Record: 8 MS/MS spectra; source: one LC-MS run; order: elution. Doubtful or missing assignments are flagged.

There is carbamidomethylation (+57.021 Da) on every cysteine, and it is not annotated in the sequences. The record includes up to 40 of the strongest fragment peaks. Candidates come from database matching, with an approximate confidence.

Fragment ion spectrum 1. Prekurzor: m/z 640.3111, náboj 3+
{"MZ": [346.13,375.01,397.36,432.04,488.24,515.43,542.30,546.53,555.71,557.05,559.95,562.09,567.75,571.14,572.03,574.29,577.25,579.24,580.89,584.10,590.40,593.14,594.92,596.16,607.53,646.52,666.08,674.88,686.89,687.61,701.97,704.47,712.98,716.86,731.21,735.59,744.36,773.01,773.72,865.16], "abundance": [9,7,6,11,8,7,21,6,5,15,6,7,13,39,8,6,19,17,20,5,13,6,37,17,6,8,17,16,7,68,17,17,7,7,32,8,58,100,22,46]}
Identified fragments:
773.01,b21^2
687.61,b18^2
744.36,b20^2
865.16,b23^2
594.92,b15^2
731.21,y10
577.25,b23^3
579.24,y15^2
704.47,y19-H2O^2
432.04,y5
375.01,y4
515.43,y13^2
Sequence: KGPGPGGPGGAGGAR[+14.0157]GGAGGGPSGD, 35%
Precursor neutral mass: 1917.911 Da

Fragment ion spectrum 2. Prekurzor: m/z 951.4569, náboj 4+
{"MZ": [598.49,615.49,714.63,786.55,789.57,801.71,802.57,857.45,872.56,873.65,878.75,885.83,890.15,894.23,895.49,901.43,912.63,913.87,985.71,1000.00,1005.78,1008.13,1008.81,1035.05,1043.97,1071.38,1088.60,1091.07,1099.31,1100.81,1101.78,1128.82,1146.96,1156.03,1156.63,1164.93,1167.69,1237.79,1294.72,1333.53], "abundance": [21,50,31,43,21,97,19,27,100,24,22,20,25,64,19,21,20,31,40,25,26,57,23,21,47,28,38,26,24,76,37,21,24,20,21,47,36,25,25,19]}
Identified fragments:
872.56,y8
801.71,y7
1100.81,y10
615.49,y5
1043.97,y19^2
1164.93,b20-H2O^2 or y21^2
786.55,y14^2
985.71,y9
1088.60,b9
1101.78,y10 13C
1167.69,b31^3
714.63,y6
1005.78,y26^3
1237.79,y11
1294.72,y12
1099.31,y20-H2O^2
873.65,y8 13C
1008.81,y18^2 or b17^2
789.57,b7
598.49,y5-NH3
802.57,y7 13C
Sequence: DADETKEWIEEKNQALN[+0.9840]TDNYGHDLASVQALQR, 30% or DADETKEWIEEKNQALNTDN[+0.9840]YGHDLASVQALQR, 25% or DADETKEWIEEKNQALNTDNYGHDLASVQALQR picked at isotope +1, 20% or DADETKEWIEEKN[+0.9840]QALNTDNYGHDLASVQALQR, 10%
Precursor neutral mass: 3801.798 Da

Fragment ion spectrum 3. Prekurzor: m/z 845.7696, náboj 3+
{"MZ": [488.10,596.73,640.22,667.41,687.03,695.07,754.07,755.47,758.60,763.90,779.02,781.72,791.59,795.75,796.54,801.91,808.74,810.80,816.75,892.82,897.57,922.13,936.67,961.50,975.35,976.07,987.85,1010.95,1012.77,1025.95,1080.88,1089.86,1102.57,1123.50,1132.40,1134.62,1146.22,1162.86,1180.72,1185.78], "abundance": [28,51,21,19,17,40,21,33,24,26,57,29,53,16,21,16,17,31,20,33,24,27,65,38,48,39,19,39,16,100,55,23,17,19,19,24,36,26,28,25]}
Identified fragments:
1025.95,y18^2
596.73,y5
975.35,y17^2
1010.95,y9
1146.22,y20^2
810.80,b14-H2O^2
1180.72,b21^2
897.57,y8
1089.86,y19^2
796.54,y7
1123.50,b20-H2O^2
1132.40,b20^2
Sequence: DQLQTFSEEHPVLLTEAPLNPR picked at isotope +1, 80%
Precursor neutral mass: 2534.287 Da (M+1 peak)

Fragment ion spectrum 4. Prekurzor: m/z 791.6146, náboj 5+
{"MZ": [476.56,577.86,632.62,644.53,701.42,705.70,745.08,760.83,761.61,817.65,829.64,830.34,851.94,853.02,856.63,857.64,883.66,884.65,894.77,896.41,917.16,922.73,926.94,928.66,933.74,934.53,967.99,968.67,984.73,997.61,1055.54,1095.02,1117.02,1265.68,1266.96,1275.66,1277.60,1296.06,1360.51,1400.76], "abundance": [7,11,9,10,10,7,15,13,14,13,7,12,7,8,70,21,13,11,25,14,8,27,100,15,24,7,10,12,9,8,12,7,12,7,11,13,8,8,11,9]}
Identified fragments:
856.63,y8
857.64,y8 13C
760.83,b12^2
817.65,b13^2
883.66,y16^2
1055.54,y10
577.86,y11^2
644.53,y6
632.62,b10^2
984.73,y9
1400.76,y13
853.02,b14^2
1277.60,b21^2
917.16,b15^2
1095.02,b18^2
851.94,b21^3
Sequence: IHEEEVRELQEQLAQQQVHVEMDVAKPDLTAALR picked at isotope +1, 25% or IHEEEVRELQEQLAQQQ[+0.9840]VHVEMDVAKPDLTAALR, 5%
Precursor neutral mass: 3953.037 Da (M+1 peak)

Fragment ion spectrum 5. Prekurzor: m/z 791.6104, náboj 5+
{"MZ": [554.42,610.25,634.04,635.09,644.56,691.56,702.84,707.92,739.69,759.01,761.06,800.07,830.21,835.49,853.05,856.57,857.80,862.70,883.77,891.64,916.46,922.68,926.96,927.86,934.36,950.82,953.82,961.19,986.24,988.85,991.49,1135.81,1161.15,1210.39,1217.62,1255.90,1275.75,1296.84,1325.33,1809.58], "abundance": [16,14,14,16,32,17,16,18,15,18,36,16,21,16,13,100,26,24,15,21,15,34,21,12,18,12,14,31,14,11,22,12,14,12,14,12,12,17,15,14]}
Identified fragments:
856.57,y8
761.06,b12^2
644.56,y6
934.36,b23^3
883.77,y16^2
610.25,a5
1217.62,y22^2
1161.15,y21^2
853.05,b14^2
1135.81,b9
Sequence: IHEEEVRELQEQLAQQQ[+0.9840]VHVEMDVAKPDLTAALR, 25% or IHEEEVRELQEQLAQQ[+0.9840]QVHVEMDVAKPDLTAALR, 20% or IHEEEVRELQEQLAQ[+0.9840]QQVHVEMDVAKPDLTAALR, 20% or IHEEEVRELQEQLAQQQVHVEMDVAKPDLTAALR picked at isotope +1, 15%
Precursor neutral mass: 3953.016 Da

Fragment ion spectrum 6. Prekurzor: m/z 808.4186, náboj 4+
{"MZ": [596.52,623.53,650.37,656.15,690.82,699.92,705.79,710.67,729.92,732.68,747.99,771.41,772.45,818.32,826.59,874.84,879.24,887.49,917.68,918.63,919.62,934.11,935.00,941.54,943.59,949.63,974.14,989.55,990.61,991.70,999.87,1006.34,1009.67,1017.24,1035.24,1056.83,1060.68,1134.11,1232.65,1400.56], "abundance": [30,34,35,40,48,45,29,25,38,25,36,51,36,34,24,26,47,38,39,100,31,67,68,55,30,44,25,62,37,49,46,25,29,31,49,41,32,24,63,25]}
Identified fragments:
918.63,y8
1232.65,y11
989.55,y9
771.41,y7
879.24,b15^2
999.87,b17^2
1056.83,b18^2
990.61,y9 13C
747.99,b13^2 or b19^3
1060.68,b9
1017.24,y18^2
919.62,y8 13C
1009.67,b26^3
Sequence: KIKVDEFVTHSLPFDQINEAFDLMHAGK picked at isotope +1, 45% or KIKVDEFVTHSLPFDQ[+0.9840]INEAFDLMHAGK, 40% or KIKVDEFVTHSLPFDQIN[+0.9840]EAFDLMHAGK, 5%
Either deamidation, or the instrument picked a heavier isotope.
Precursor neutral mass: 3229.645 Da (M+1 peak)

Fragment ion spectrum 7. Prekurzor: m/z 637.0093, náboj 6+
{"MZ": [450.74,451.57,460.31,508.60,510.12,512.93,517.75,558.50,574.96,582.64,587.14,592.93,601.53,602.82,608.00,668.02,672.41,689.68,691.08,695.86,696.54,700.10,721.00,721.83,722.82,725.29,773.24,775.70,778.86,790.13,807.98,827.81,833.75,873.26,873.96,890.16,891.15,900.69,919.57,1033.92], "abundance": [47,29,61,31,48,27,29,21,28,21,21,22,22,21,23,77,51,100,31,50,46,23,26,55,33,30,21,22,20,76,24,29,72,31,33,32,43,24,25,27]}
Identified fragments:
689.68,y19^3
790.13,y22^3
833.75,y23^3
460.31,b8^2
672.41,y12^2
510.12,b9^2
890.16,y25^3
1033.92,y19^2
919.57,b8
900.69,y8
775.70,b14^2
602.82,b11^2
Sequence: VIHDHFGIVEGLMTTVHAITATQKTVDGPSGKLWR picked at isotope +2, 75% or VIHDHFGIVEGLMTTVHAITATQ[+0.9840]KTVDGPSGKLWR picked at isotope +1, 10%
Either deamidation, or the instrument picked a heavier isotope.
Precursor neutral mass: 3816.012 Da (M+2 peak)

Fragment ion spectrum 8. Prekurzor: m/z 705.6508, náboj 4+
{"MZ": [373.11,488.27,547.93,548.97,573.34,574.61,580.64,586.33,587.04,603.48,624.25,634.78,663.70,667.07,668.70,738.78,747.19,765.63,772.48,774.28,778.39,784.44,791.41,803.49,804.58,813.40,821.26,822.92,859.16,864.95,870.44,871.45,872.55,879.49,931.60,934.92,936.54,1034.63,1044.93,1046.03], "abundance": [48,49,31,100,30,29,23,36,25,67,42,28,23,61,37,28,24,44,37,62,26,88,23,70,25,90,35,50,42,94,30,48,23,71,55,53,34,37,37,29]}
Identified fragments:
813.40,y14^2
784.44,y21^3
803.49,y7
603.48,y5
931.60,y8
1044.93,y9
870.44,y15^2
1046.03,y9 13C
804.58,y7 13C
580.64,y15^3
Sequence: QVIQGLEALKNEHNSILQSLLETLK picked at isotope +1, 65% or QVIQGLEALKNEHN[+0.9840]SILQSLLETLK, 10% or QVIQGLEALKN[+0.9840]EHNSILQSLLETLK, 10%
Precursor neutral mass: 2818.574 Da (M+1 peak)

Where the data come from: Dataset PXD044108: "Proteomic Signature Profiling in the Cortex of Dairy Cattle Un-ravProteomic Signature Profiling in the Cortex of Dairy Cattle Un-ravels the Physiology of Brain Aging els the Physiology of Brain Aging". Source organism: Bos taurus. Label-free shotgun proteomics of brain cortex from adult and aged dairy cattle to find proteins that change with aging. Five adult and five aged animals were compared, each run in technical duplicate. Sample details: material: brain cortex; health: healthy; treatment: adult (7-12 years). Protease: trypsin. Spectra were acquired by CID fragmentation; the instrument was LTQ Orbitrap. MS2 resolution: low (0.5 m/z tolerance).